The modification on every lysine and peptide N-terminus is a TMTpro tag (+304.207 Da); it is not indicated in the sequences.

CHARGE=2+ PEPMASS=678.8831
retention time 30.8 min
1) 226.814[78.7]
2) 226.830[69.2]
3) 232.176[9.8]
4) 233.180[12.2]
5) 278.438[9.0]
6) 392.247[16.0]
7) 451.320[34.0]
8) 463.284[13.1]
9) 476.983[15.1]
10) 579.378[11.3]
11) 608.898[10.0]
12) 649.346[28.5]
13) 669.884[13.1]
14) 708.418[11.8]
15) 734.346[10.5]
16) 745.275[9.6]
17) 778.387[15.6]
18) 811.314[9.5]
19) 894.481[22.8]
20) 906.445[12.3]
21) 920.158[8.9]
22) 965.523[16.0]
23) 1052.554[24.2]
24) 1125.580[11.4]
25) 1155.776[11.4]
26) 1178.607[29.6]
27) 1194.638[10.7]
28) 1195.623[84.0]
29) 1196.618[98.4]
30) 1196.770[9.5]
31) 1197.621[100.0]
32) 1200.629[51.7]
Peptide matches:
1. SAGEEQK, 98%
Modified residues: only the fixed ones | Formula: C45[13C]14H99N11[15N]4O20 | Calculated monoisotopic mass: 1355.7542 Da | Precursor mass error: -1.9 ppm | Explained intensity: 22% | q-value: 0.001
Matched peaks: 451.320 = y1 | 649.346 = b4 | 894.481 = y5 | 392.247 = b1 | 965.523 = y6 | 778.387 = b5 | 669.884 = p-H2O 2+ | 463.284 = b2 | 906.445 = b6 | 708.418 = y3 | 579.378 = y2

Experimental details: The proteins had been digested by trypsin. Tandem mass spectra were obtained on Orbitrap Fusion Lumos.